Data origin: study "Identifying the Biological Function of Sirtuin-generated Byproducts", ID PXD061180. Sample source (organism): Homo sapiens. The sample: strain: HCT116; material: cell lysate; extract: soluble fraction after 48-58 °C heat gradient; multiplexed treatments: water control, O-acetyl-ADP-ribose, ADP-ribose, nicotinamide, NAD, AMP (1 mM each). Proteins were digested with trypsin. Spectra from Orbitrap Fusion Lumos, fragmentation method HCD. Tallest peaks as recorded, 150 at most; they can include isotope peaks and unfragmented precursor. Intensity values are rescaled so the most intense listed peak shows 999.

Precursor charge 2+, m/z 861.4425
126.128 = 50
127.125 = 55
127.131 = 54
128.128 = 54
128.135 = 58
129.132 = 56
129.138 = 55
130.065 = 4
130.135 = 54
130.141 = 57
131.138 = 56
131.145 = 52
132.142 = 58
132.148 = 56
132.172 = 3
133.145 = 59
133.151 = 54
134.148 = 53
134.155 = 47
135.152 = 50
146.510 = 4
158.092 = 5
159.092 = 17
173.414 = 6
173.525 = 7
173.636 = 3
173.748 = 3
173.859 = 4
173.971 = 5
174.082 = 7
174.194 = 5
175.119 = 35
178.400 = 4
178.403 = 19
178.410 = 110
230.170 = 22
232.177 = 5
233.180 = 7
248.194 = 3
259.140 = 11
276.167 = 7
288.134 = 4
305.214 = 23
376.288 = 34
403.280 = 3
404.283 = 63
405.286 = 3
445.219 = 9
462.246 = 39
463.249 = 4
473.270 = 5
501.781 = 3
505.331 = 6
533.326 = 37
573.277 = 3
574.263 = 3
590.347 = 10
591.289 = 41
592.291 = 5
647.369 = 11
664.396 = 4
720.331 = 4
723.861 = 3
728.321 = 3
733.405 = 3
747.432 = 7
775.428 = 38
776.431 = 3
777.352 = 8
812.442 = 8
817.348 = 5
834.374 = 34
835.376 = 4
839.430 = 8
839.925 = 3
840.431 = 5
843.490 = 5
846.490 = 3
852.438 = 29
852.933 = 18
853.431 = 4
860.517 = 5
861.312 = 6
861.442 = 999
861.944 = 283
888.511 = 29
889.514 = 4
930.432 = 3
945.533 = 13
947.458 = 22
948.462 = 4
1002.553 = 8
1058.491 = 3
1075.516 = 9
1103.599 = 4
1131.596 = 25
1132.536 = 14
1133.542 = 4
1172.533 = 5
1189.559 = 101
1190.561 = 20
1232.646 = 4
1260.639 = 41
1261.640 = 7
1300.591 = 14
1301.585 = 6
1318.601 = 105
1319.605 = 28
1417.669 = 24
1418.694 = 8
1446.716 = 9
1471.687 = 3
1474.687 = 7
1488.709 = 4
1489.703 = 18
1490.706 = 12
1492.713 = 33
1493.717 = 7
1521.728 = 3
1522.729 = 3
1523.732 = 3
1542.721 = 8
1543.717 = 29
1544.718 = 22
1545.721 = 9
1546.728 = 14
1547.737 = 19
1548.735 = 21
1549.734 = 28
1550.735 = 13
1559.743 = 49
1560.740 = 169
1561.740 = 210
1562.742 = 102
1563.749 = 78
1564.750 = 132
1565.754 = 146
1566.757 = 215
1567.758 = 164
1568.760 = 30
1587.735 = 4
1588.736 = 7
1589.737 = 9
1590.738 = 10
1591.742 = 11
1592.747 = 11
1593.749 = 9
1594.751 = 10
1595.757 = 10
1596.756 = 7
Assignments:
* 175.12 = y1 +R
* 276.17 = y2 +T
* 462.25 = y3 +W
* 591.29 = y4 +E
* 720.33 = y5 +E
* 777.35 = y6 +G
* 834.37 = y7 +G
* 947.46 = y8 +L
* 1075.52 = y9 +Q
* 1132.54 = y10 +G
* 1189.56 = y11 +G
* 1318.60 = y12 +E
* 404.28 = b1 +[TMTpro]-V
* 533.33 = b2 +E
* 590.35 = b3 +G
* 647.37 = b4 +G
* 775.43 = b5 +Q
* 888.51 = b6 +L
* 945.53 = b7 +G
* 1002.55 = b8 +G
* 1131.60 = b9 +E
* 1260.64 = b10 +E
* 1446.72 = b11 +W
* 158.09 = y1-17
* 259.14 = y2-17
* 445.22 = y3-17
* 573.28 = y4-18
* 574.26 = y4-17
* 817.35 = y7-17
* 930.43 = y8-17
* 1058.49 = y9-17
* 1172.53 = y11-17
* 1300.59 = y12-18
* 376.29 = a1
* 505.33 = a2
* 747.43 = a5
* 860.52 = a6
* 1103.60 = a9
* 1232.65 = a10
* 852.44 = parent-18(2+)
* 861.44 = parent(2+)
* 159.09 = immonium W
* 305.21 = whole tag
* 126.13 = reporter ion
* 127.13 = reporter ion
* 127.13 = reporter ion
* 128.13 = reporter ion
* 128.14 = reporter ion
* 129.13 = reporter ion
* 129.14 = reporter ion
* 130.14 = reporter ion
* 130.14 = reporter ion
* 131.14 = reporter ion
* 131.15 = reporter ion
* 132.14 = reporter ion
* 132.15 = reporter ion
* 133.15 = reporter ion
* 133.15 = reporter ion
* 134.15 = reporter ion
* 134.16 = reporter ion
* 135.15 = reporter ion
* 405.29 = b1 13C
* 463.25 = y3 13C
* 592.29 = y4 13C
* 776.43 = b5 13C
* 835.38 = y7 13C
* 852.93 = parent-18(2+) 13C
* 853.43 = parent-18(2+) 13C2
* 861.94 = parent(2+) 13C
* 889.51 = b6 13C
* 948.46 = y8 13C
* 1133.54 = y10 13C
* 1190.56 = y11 13C
* 1261.64 = b10 13C
* 1301.59 = y12-18 13C
* 1319.61 = y12 13C
Candidate: [TMTpro]-VEGGQLGGEEWTR 0.99
Chemical formula: C68[13C]7H117N19[15N]2O25
Theoretical neutral mass: 1720.8705 Da
Share of listed intensity explained: 63%
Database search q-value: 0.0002
Protein match: SHC-transforming protein 1 (SHC1, P29353)
Residues: 124-136
Order taken from the database: none